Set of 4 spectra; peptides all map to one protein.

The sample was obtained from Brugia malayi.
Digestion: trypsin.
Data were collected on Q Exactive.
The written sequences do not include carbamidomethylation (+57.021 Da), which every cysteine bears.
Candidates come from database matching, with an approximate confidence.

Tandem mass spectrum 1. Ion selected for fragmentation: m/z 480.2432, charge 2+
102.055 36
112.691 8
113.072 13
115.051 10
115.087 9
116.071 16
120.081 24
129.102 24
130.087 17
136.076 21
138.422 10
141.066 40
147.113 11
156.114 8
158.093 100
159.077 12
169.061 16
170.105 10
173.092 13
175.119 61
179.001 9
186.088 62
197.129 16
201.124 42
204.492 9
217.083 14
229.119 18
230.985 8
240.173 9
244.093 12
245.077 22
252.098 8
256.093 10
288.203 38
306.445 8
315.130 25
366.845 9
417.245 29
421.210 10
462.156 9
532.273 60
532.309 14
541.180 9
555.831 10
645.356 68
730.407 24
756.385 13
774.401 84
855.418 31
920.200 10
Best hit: NAEIDELR
Confidence in the match: 0.99
Labelled peaks:
175.12,y1 +R
288.20,y2 +L
417.25,y3 +E
532.27,y4 +D
645.36,y5 +I
774.40,y6 +E
186.09,b2 +NA
315.13,b3 +E
756.39,y6-H2O
169.06,b2-NH3
158.09,a2
201.12,int. ID-CO
217.08,int. DE-CO
229.12,int. ID
245.08,int. DE
102.06,imm. E

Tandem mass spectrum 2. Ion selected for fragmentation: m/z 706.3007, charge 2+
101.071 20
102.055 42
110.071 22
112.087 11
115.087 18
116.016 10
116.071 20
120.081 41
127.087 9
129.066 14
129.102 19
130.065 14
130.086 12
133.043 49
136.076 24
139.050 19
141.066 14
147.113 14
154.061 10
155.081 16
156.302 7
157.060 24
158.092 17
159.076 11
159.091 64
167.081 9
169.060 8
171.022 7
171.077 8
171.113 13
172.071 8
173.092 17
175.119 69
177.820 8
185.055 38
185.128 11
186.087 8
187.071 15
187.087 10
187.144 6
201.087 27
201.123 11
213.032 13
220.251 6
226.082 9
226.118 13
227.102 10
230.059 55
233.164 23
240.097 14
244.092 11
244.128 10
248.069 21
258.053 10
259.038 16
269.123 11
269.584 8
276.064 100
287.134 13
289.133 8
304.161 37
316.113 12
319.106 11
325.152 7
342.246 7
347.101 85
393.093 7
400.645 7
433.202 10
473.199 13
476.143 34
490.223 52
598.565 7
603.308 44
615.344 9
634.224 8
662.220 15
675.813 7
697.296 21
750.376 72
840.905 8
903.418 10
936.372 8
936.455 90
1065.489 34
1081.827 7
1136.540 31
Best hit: CDAEWFLGEER
Confidence in the match: 0.99
Labelled peaks:
175.12,y1 +R
304.16,y2 +E
433.20,y3 +E
490.22,y4 +G
603.31,y5 +L
750.38,y6 +F
936.46,y7 +W
1065.49,y8 +E
1136.54,y9 +A
276.06,b2 +CD
347.10,b3 +A
476.14,b4 +E
662.22,b5 +W
158.09,y1-NH3
287.13,y2-NH3
473.20,y4-NH3
258.05,b2-H2O
133.04,a1
248.07,a2
319.11,a3
634.22,a5
697.30,parent-H2O++
159.08,int. DA-CO
171.11,int. LG
173.09,int. AE-CO
187.07,int. DA
201.09,int. AE
316.11,int. DAE
102.06,imm. E
112.09,imm. R-NH3
120.08,imm. F
159.09,imm. W

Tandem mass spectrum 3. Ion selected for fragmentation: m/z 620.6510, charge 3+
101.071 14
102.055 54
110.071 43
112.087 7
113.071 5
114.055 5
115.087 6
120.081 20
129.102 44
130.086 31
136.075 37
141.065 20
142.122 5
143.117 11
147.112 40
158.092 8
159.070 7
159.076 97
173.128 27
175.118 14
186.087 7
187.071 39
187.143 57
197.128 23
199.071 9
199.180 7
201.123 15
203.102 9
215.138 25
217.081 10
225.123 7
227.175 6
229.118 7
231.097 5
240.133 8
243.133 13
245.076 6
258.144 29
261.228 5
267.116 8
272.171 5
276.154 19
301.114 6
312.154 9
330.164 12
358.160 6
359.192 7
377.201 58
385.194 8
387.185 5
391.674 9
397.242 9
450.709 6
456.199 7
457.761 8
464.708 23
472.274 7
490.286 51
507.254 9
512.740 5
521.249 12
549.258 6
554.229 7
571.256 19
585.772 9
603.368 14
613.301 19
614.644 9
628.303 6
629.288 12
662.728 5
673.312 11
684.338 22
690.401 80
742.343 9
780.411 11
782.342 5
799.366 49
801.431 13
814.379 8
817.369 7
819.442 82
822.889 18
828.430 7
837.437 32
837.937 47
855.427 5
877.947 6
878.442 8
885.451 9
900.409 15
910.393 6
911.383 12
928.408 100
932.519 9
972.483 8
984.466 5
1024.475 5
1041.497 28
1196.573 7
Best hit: DANNRIDELESILTEK
Confidence in the match: 0.99
Labelled peaks:
147.11,y1 +K
276.15,y2 +E
377.20,y3 +T
490.29,y4 +L
603.37,y5 +I
690.40,y6 +S
819.44,y7 +E
932.52,y8 +L
780.41,y13++
837.44,y14++ +N
187.07,b2 +DA
301.11,b3 +N
571.26,b5 +NR
684.34,b6 +I
799.37,b7 +D
928.41,b8 +E
464.71,b8++
1041.50,b9 +L
521.25,b9++
585.77,b10++ +E
629.29,b11++ +S
129.10,y1-H2O
130.09,y1-NH3
258.14,y2-H2O
359.19,y3-H2O
472.27,y4-H2O
801.43,y7-H2O
457.76,y8-H2O++
828.43,y14-H2O++
554.23,b5-NH3
782.34,b7-NH3
391.67,b7-NH3++
910.39,b8-H2O
911.38,b8-NH3
456.20,b8-NH3++
1024.48,b9-NH3
512.74,b9-NH3++
159.08,a2
900.41,a8
614.64,parent-H2O+++
158.09,int. AN-CO
173.13,int. SI-CO
186.09,int. AN
187.14,int. LT-CO
197.13,int. LT-H2O
199.07,int. ES-H2O
199.18,int. IL-CO
201.12,int. SI
203.10,int. TE-CO
215.14,int. LT
217.08,int. ES
225.12,int. EL-H2O
227.18,int. IL
229.12,int. ID
231.10,int. TE
243.13,int. EL
245.08,int. DE
312.15,int. LES-H2O
330.16,int. LES
358.16,int. IDE
385.19,int. NNR
102.06,imm. E
112.09,imm. R-NH3
837.94,y14++ isotope

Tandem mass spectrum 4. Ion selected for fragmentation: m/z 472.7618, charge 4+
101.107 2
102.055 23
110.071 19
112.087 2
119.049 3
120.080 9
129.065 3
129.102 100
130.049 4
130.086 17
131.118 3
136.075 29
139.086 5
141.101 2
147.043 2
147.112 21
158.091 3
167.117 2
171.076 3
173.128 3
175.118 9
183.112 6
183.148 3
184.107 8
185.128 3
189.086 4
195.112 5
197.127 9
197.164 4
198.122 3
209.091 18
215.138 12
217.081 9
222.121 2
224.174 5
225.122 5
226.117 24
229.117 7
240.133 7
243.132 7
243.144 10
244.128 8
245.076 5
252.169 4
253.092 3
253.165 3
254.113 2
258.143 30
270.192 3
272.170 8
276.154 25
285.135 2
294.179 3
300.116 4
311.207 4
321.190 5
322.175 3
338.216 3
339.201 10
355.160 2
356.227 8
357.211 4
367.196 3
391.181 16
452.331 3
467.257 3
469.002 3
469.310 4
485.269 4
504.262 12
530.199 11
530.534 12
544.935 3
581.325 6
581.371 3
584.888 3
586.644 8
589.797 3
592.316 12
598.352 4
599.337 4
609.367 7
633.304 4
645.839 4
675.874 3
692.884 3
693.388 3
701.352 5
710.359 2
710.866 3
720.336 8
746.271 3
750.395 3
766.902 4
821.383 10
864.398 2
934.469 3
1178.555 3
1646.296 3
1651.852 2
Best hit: LNKIELDKLTSEIDEK
Confidence in the match: 0.99
Labelled peaks:
147.11,y1 +K
276.15,y2 +E
391.18,y3 +D
504.26,y4 +I
633.30,y5 +E
720.34,y6 +S
821.38,y7 +T
934.47,y8 +L
645.84,y11++ +LDK
710.36,y12++ +E
766.90,y13++ +I
592.32,y15+++ +NK
356.23,b3 +LNK
469.31,b4 +I
598.35,b5 +E
692.88,b12++
129.10,y1-H2O
130.09,y1-NH3
258.14,y2-H2O
701.35,y12-H2O++
338.22,b3-H2O
339.20,b3-NH3
581.33,b5-NH3
357.21,int. LDK
485.27,int. NKIE
101.11,imm. K
102.06,imm. E
693.39,b12++ isotope
710.87,y12++ isotope

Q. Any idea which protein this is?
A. TAR DNA-binding protein 43 N-terminal domain-containing protein (Bm9363, A0A4E9F1C6).